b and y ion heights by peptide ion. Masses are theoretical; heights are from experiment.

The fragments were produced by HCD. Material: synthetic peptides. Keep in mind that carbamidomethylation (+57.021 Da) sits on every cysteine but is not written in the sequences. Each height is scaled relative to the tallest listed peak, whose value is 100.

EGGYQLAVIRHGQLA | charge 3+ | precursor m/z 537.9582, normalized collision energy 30
187.071 | 4% <b2>
203.139 | 13% <y2>
244.093 | 2% <b3>
331.198 | 1% <y3>
388.219 | 19% <y4>
397.735 | 6% <y7^2>
447.269 | 18% <y8^2>
482.788 | 55% <y9^2>
525.278 | 8% <y5>
535.215 | 1% <b5>
539.330 | 100% <y10^2>
603.359 | 56% <y11^2>
612.828 | 3% <b11^2>
641.339 | 4% <b12^2>
681.379 | 13% <y6>
684.891 | 8% <y12^2>
705.368 | 7% <b13^2>
713.402 | 16% <y13^2>
741.912 | 12% <y14^2>
761.910 | 1% <b14^2>
794.463 | 15% <y7>
893.532 | 13% <y8>
964.569 | 13% <y9>
1077.653 | 2% <y10>

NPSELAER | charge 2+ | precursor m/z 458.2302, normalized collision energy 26
175.119 | 12% <y1>
212.103 | 18% <b2>
244.645 | 2% <y4^2>
299.135 | 3% <b3>
304.162 | 22% <y2>
352.682 | 1% <y6^2>
375.199 | 63% <y3>
401.209 | 100% <y7^2>
428.178 | 3% <b4>
488.283 | 45% <y4>
541.262 | 1% <b5>
612.299 | 1% <b6>
617.325 | 38% <y5>
704.357 | 59% <y6>
741.341 | 1% <b7>
801.410 | 7% <y7>

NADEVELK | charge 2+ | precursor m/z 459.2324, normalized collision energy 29
147.113 | 31% <y1>
186.087 | 28% <b2>
260.197 | 43% <y2>
301.114 | 2% <b3>
389.239 | 21% <y3>
430.157 | 2% <b4>
488.308 | 26% <y4>
617.350 | 35% <y5>
732.377 | 100% <y6>
803.415 | 29% <y7>

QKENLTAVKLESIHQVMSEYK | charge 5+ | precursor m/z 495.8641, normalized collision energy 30
147.113 | 47% <y1>
310.176 | 100% <y2>
386.203 | 5% <b3>
439.219 | 8% <y3>
500.246 | 17% <b4>
511.242 | 28% <y8^2>
526.251 | 35% <y4>
531.276 | 24% <y13^3>
564.299 | 14% <y14^3>
587.978 | 43% <y15^3>
611.300 | 32% <y10^2>
621.661 | 73% <y16^3>
657.291 | 48% <y5>
659.356 | 15% <y17^3>
675.822 | 24% <y11^2>
732.364 | 66% <y12^2>
756.360 | 43% <y6>
796.411 | 41% <y13^2>
845.945 | 7% <y14^2>
884.418 | 35% <y7>
1021.477 | 7% <y8>

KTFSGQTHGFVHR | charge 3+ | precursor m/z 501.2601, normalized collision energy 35
175.119 | 100% <y1>
230.150 | 6% <b2>
308.172 | 4% <y5^2>
312.178 | 18% <y2>
376.701 | 19% <y6^2>
411.246 | 20% <y3>
427.225 | 11% <y7^2>
444.222 | 7% <b8^2>
519.765 | 17% <y9^2>
558.315 | 18% <y4>
563.281 | 41% <y10^2>
615.336 | 74% <y5>
636.815 | 49% <y11^2>
687.339 | 68% <y12^2>
752.395 | 31% <y6>
853.443 | 24% <y7>
1038.523 | 7% <y9>
1125.555 | 11% <y10>

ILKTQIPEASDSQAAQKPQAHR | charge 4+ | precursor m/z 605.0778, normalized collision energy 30
175.119 | 10% <y1>
227.175 | 33% <b2>
462.282 | 13% <b8^2>
468.262 | 16% <y8^2>
475.239 | 6% <y13^3>
503.781 | 34% <y9^2>
567.810 | 13% <y10^2>
574.284 | 17% <y16^3>
608.326 | 37% <y5>
611.326 | 32% <y11^2>
668.839 | 25% <y12^2>
697.461 | 18% <b6>
712.355 | 52% <y13^2>
731.045 | 100% <y20^3>
747.874 | 60% <y14^2>
768.740 | 8% <y21^3>
812.395 | 13% <y15^2>
860.922 | 35% <y16^2>

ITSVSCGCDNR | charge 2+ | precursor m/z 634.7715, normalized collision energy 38
175.119 | 14% <y1>
215.139 | 20% <b2>
289.162 | 50% <y2>
302.171 | 2% <b3>
391.139 | 4% <y6^2>
404.189 | 4% <y3>
434.655 | 3% <y7^2>
564.219 | 6% <y4>
621.241 | 30% <y5>
781.272 | 29% <y6>
868.304 | 100% <y7>
967.372 | 23% <y8>
1054.404 | 56% <y9>
1155.452 | 19% <y10>

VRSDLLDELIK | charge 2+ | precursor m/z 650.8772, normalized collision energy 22
147.113 | 93% <y1>
260.197 | 49% <y2>
373.281 | 17% <y3>
458.236 | 20% <b4>
464.740 | 16% <b8^2>
502.324 | 55% <y4>
521.282 | 40% <b9^2>
577.824 | 28% <b10^2>
799.431 | 59% <b7>
928.473 | 56% <b8>
1041.557 | 100% <b9>
1154.642 | 80% <b10>

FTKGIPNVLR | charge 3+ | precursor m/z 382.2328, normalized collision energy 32
175.119 | 49% <y1>
194.139 | 2% <y3^2>
249.123 | 9% <b2>
251.161 | 2% <y4^2>
288.203 | 67% <y2>
299.687 | 35% <y5^2>
322.692 | 2% <b6^2>
356.229 | 1% <y6^2>
377.218 | 8% <b3>
387.271 | 62% <y3>
434.240 | 38% <b4>
448.787 | 4% <y8^2>
499.311 | 1% <y9^2>
501.314 | 100% <y4>
547.324 | 35% <b5>
598.367 | 60% <y5>
644.377 | 1% <b6>
711.451 | 2% <y6>
758.420 | 5% <b7>
768.473 | 22% <y7>

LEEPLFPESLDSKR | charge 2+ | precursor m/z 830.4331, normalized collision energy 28
175.119 | 3% <y1>
243.134 | 22% <b2>
303.214 | 1% <y2>
372.177 | 11% <b3>
390.246 | 6% <y3>
466.246 | 5% <y8^2>
469.229 | 7% <b4>
505.273 | 2% <y4>
539.780 | 13% <y9^2>
582.313 | 9% <b5>
596.322 | 1% <y10^2>
618.357 | 1% <y5>
644.848 | 74% <y11^2>
705.389 | 5% <y6>
709.370 | 16% <y12^2>
729.382 | 20% <b6>
773.891 | 2% <y13^2>
826.435 | 1% <b7>
834.432 | 3% <y7>
931.484 | 100% <y8>
955.477 | 1% <b8>
1078.553 | 22% <y9>
1191.637 | 5% <y10>
1270.620 | 1% <b11>
1288.690 | 20% <y11>
1417.732 | 3% <y12>
1546.775 | 1% <y13>